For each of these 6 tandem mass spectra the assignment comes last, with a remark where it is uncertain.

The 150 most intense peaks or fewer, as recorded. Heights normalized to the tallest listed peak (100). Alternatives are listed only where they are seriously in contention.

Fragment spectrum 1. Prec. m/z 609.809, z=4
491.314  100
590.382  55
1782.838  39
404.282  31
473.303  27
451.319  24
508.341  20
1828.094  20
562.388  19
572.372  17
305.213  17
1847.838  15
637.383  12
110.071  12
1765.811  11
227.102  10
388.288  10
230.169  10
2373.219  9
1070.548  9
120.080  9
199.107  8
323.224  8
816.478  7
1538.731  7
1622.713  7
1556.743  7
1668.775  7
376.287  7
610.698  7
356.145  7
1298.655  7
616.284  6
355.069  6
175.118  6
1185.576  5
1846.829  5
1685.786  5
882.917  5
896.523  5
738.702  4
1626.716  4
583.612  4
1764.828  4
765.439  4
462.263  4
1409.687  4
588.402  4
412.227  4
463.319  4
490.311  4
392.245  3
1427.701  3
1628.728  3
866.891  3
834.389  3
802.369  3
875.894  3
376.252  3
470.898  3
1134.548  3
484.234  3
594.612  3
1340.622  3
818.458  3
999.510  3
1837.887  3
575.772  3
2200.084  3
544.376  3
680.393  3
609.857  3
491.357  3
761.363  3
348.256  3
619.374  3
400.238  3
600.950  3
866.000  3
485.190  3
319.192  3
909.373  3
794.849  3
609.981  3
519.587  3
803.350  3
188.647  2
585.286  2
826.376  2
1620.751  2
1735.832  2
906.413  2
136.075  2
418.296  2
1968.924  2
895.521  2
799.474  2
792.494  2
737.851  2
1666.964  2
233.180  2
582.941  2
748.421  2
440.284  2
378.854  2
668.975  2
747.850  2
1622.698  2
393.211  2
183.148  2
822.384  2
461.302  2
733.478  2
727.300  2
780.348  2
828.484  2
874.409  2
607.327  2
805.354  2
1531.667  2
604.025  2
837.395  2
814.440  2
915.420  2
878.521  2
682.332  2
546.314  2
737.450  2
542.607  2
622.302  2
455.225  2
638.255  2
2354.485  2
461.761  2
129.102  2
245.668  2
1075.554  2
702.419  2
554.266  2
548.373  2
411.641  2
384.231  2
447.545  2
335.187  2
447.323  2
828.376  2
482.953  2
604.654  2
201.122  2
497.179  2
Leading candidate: [TMTpro]-VSVPEEELDAM[Oxidation]LQEGK[TMTpro] plus a calcium ion in place of two protons (+37.947 Da), site not determined
P(correct): 0.90
Protein match: Myosin regulatory light chain 2, atrial isoform (Myl7, Q9QVP4)
Residues: 67-82
Matched peaks: 451.319 y1, 508.341 y2, 637.383 y3, 319.192 y3^2+, 765.439 y4, 878.521 y5, 1620.751 y11, 1846.829 y13, 404.282 b1, 491.314 b2, 590.382 b3, 816.478 b5, 1340.622 b9, 619.374 y3-18, 748.421 y4-17, 1556.743 y11-64, 1685.786 y12-64, 1782.838 y13-64, 1968.924 y15-64, 473.303 b2-18, 572.372 b3-18, 1735.832 b13-64, 376.287 a1, 463.319 a2, 562.388 a3, 199.107 internal PE-28, 227.102 internal PE, 305.213 whole tag

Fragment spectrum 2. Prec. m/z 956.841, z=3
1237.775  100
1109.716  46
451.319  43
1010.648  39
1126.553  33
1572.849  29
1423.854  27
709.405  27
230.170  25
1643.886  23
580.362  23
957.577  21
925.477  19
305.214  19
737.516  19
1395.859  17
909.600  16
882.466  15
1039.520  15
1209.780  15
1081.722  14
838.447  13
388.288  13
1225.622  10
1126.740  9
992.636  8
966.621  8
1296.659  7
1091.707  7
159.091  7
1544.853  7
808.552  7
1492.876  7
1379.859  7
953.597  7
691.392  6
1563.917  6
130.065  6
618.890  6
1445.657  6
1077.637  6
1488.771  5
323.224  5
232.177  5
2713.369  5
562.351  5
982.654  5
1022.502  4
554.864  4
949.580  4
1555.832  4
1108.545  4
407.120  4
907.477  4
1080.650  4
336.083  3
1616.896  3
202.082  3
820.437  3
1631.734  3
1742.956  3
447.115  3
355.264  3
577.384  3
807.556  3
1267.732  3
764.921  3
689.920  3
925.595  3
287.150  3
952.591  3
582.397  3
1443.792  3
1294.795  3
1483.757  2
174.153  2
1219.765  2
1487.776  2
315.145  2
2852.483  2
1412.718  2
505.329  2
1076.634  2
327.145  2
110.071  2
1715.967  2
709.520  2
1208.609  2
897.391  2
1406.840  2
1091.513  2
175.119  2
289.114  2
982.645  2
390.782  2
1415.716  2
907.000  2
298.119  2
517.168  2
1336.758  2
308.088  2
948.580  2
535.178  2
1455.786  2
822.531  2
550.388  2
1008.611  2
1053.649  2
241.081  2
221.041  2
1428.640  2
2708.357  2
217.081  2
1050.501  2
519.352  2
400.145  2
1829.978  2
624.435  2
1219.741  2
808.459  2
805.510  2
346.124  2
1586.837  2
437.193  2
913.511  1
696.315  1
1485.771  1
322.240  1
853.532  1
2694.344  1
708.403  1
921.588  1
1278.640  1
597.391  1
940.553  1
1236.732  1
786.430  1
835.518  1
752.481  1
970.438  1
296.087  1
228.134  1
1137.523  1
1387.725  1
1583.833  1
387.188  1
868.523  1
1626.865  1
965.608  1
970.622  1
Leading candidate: [+304.2071]-K[+304.2071]ATTVQWC[+45.9877]AVSNSEEEK[+304.2071]
P(correct): 0.90
Protein match: Lactotransferrin (Ltf, P08071)
Residues: 20-36
Matched peaks: 451.319 y1, 580.362 y2, 709.405 y3, 838.447 y4, 925.477 y5, 1039.520 y6, 1126.553 y7, 1225.622 y8, 1296.659 y9, 1445.657 y10, 1631.734 y11, 737.516 b1, 808.552 b2, 909.600 b3, 1010.648 b4, 1109.716 b5, 1237.775 b6, 1423.854 b7, 1572.849 b8, 1643.886 b9, 1742.956 b10, 1829.978 b11, 562.351 y2-18, 691.392 y3-18, 820.437 y4-18, 907.477 y5-18, 1022.502 y6-17, 1108.545 y7-18, 1278.640 y9-18, 1428.640 y10-17, 992.636 b4-18, 1091.707 b5-18, 1219.765 b6-18, 1555.832 b8-17, 1626.865 b9-17, 709.520 a1, 982.654 a4, 1081.722 a5, 1209.780 a6, 1395.859 a7, 1544.853 a8, 202.082 internal SN, 217.081 internal SE, 221.041 internal C[+45.9877]A, 228.134 internal VQ, 287.150 internal QW-28, 289.114 internal SNS, 308.088 internal WC[+45.9877]-28, 315.145 internal QW, 336.083 internal WC[+45.9877], 346.124 internal SEE, 407.120 internal WC[+45.9877]A, 535.178 internal QWC[+45.9877]A, 159.091 imm W, 305.214 whole tag

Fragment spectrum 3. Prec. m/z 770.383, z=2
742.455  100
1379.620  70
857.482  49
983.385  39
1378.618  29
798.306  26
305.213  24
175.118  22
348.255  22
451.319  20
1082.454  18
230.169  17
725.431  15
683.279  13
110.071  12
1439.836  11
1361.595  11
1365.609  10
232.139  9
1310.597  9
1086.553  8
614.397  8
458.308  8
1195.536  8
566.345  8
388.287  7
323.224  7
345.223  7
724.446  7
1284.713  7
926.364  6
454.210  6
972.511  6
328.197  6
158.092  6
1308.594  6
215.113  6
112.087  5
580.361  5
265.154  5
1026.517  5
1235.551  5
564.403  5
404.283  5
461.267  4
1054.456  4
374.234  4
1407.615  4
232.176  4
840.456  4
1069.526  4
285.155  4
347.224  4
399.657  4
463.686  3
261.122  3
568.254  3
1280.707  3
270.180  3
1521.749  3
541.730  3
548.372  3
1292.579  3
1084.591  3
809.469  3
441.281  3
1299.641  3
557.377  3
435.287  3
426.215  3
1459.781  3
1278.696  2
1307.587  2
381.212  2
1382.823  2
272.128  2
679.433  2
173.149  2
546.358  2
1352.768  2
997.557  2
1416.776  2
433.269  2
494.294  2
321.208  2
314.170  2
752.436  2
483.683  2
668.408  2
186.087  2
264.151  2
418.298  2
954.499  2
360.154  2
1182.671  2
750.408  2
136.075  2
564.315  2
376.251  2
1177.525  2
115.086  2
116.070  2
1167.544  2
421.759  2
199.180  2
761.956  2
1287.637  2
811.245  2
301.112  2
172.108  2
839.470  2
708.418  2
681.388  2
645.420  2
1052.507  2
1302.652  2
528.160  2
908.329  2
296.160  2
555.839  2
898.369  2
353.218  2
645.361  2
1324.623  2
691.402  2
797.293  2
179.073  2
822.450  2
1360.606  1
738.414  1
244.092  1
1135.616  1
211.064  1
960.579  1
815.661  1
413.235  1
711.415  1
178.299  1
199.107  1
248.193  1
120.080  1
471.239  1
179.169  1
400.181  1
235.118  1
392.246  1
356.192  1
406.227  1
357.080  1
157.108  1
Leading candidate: [+304.2071]-C[+45.9877]NDDQGVLLGR
P(correct): 0.90
Protein match: Protein-glutamine gamma-glutamyltransferase 2 (Tgm2, P21981)
Residues: 230-240
Matched peaks: 175.118 y1, 232.139 y2, 345.223 y3, 458.308 y4, 557.377 y5, 614.397 y6, 742.455 y7, 857.482 y8, 972.511 y9, 1086.553 y10, 454.210 b1, 568.254 b2, 683.279 b3, 798.306 b4, 926.364 b5, 983.385 b6, 1082.454 b7, 1195.536 b8, 157.108 y1-18, 158.092 y1-17, 215.113 y2-17, 328.197 y3-17, 441.281 y4-17, 725.431 y7-17, 839.470 y8-18, 840.456 y8-17, 954.499 y9-18, 1069.526 y10-17, 1177.525 b8-18, 426.215 a1, 898.369 a5, 1054.456 a7, 1167.544 a8, 186.087 internal QG, 244.092 internal DQ, 270.180 internal GVL, 285.155 internal QGV, 301.112 internal DQG, 400.181 internal DQGV, 112.087 imm R-17, 305.213 whole tag

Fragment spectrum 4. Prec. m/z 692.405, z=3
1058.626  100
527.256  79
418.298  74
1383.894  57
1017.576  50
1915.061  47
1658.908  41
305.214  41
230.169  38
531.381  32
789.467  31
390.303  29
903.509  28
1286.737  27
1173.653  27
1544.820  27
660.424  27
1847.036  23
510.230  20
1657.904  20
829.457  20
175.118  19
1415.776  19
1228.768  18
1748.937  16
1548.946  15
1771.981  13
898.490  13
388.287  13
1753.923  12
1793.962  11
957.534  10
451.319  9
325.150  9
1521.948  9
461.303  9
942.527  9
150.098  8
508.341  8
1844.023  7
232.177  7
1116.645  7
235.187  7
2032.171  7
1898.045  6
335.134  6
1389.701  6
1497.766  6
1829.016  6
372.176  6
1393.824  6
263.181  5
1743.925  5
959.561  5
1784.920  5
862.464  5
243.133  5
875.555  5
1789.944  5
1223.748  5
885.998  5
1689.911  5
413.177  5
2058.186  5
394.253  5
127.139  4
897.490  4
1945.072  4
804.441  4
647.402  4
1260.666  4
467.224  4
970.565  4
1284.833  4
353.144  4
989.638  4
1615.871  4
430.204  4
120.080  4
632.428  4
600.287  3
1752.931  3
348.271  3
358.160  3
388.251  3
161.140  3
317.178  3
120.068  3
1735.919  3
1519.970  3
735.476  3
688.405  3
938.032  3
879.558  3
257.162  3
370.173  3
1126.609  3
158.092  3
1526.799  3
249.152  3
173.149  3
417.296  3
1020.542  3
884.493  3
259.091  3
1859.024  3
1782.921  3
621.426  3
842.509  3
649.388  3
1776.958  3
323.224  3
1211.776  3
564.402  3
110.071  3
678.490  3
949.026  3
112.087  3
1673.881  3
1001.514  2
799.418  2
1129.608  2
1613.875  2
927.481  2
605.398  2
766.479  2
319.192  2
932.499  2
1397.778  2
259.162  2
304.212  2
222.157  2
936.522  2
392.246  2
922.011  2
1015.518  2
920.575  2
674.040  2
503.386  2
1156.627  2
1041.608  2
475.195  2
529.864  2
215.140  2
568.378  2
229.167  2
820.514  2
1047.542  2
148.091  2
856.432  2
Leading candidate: [TMTpro]-IIEELDVK[TMTpro]PD[Dehydrated]GTR
P(correct): 0.90
Monoisotopic mass: 2074.1919 Da
Protein match: Collagen alpha-3(VI) chain (Col6a3, E9PWQ3)
Residues: 861-873
Stretches of unproven order: D10-T12
Matched peaks: 175.118 y1, 430.204 y4, 527.256 y5, 959.561 y6, 1058.626 y7, 1173.653 y8, 1286.737 y9, 1415.776 y10, 1544.820 y11, 1657.904 y12, 829.457 y12^2+, 418.298 b1, 531.381 b2, 660.424 b3, 789.467 b4, 1017.576 b6, 1116.645 b7, 1548.946 b8, 158.092 y1-17, 413.177 y4-17, 510.230 y5-17, 942.527 y6-17, 1041.608 y7-17, 1156.627 y8-17, 1397.778 y10-18, 1526.799 y11-18, 390.303 a1, 503.386 a2, 632.428 a3, 215.140 internal IE-28, 243.133 internal IE, 259.091 internal EE, 353.144 internal PD[Dehydrated]GT, 358.160 internal ELD, 372.176 internal IEE, 647.402 internal DVK[TMTpro], 112.087 imm R-17, 305.214 whole tag, 127.139 reporter ion

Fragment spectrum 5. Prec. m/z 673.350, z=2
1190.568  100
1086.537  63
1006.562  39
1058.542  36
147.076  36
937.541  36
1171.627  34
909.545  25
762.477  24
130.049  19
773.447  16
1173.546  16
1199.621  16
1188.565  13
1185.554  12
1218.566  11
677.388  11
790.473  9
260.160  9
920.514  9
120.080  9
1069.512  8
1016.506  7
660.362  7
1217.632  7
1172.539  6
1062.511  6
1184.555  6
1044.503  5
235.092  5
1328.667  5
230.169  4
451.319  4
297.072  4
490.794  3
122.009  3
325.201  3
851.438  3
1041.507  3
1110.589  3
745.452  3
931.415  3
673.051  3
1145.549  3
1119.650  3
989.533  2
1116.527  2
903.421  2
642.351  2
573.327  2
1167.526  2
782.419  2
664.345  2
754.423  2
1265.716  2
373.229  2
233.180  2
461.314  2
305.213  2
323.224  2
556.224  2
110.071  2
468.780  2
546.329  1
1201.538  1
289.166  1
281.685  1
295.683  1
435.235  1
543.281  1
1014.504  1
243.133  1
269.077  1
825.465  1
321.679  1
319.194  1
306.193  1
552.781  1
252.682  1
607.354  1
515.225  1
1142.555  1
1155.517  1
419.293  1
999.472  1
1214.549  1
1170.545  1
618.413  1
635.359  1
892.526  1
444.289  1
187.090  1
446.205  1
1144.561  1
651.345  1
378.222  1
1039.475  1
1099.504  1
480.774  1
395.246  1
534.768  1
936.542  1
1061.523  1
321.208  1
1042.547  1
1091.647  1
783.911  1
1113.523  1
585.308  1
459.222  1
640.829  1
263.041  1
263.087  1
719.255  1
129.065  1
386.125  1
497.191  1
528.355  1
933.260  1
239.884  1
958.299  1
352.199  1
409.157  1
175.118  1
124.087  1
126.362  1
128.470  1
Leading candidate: [+304.2071]-RESIFC[+45.9877]IQ
P(correct): 0.80
Could also be: something unlisted (0.20)
Matched peaks: 147.076 y1, 260.160 y2, 409.157 y3, 556.224 y4, 461.314 b1, 677.388 b3, 790.473 b4, 937.541 b5, 1086.537 b6, 1199.621 b7, 129.065 y1-18, 243.133 y2-17, 573.327 b2-17, 660.362 b3-17, 773.447 b4-17, 920.514 b5-17, 1069.512 b6-17, 534.768 b6-18^2+, 762.477 a4, 909.545 a5, 1058.542 a6, 1171.627 a7, 664.345 precursor-18^2+, 497.191 internal SIFC[+45.9877], 120.080 imm F, 305.213 whole tag

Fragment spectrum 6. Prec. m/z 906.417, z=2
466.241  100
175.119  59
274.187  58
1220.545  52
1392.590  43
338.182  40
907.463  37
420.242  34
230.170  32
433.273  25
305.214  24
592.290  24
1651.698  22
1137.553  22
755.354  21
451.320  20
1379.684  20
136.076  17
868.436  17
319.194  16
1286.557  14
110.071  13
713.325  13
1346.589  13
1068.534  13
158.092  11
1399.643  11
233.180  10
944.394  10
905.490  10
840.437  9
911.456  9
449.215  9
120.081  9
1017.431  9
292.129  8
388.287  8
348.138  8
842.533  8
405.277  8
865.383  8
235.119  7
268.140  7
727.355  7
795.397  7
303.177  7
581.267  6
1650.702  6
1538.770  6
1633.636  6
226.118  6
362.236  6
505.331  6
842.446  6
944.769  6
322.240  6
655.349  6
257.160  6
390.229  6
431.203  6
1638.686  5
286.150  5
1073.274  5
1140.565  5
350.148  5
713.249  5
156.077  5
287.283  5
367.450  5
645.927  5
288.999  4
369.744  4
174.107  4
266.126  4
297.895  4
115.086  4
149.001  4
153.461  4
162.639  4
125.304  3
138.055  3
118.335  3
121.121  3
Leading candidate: [+304.2071]-N[+0.9840]GDYLC[+45.9877]TLDYQR
P(correct): 0.90
Matched peaks: 175.119 y1, 303.177 y2, 466.241 y3, 581.267 y4, 795.397 y6, 944.394 y7, 1220.545 y9, 1392.590 y11, 420.242 b1, 592.290 b3, 755.354 b4, 868.436 b5, 1017.431 b6, 1346.589 b9, 158.092 y1-17, 286.150 y2-17, 449.215 y3-17, 727.355 a4, 840.437 a5, 292.129 internal YQ, 136.076 imm Y, 305.214 whole tag

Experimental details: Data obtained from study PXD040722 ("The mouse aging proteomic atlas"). Sample: Mus musculus. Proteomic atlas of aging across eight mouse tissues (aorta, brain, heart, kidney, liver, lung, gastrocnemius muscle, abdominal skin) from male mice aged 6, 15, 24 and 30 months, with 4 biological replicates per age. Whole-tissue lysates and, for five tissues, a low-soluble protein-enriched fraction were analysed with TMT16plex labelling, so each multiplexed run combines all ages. Proteolysis: trypsin. Spectra from Orbitrap Fusion Lumos.